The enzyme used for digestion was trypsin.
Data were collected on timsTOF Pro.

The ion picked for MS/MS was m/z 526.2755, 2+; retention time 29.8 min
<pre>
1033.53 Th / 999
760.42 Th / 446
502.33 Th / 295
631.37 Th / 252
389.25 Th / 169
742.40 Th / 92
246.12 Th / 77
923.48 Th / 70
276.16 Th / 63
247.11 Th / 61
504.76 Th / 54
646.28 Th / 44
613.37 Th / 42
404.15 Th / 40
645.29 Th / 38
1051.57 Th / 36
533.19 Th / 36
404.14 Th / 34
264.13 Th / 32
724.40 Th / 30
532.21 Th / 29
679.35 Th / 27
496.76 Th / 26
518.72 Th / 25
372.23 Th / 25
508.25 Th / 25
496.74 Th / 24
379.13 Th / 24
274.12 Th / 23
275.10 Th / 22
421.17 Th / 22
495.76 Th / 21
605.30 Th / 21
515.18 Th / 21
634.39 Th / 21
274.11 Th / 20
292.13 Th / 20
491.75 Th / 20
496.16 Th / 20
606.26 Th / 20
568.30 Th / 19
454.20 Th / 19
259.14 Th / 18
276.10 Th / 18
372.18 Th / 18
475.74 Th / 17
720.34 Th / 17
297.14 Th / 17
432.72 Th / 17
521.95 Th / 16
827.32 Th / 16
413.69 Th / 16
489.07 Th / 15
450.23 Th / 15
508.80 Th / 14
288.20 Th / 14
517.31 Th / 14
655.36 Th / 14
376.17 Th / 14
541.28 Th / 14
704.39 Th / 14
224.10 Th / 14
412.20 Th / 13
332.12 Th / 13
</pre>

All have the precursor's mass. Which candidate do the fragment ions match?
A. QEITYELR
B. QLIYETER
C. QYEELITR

C: QYEELITR.

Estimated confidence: 0.99
Peak identities: 760.42 is y6, 502.33 is y4, 631.37 is y5, 389.25 is y3, 742.40 is y6-H2O, 923.48 is y7, 276.16 is y2, 646.28 is b5-NH3, 613.37 is y5-H2O, 645.29 is b5-H2O, 533.19 is b4-NH3, 404.14 is b3-NH3, 264.13 is a2, 532.21 is b4-H2O, 372.23 is y3-NH3, 275.10 is b2-NH3, 421.17 is b3, 274.11 is b2-H2O, 292.13 is b2, 259.14 is y2-NH3, 372.18 is int. EEL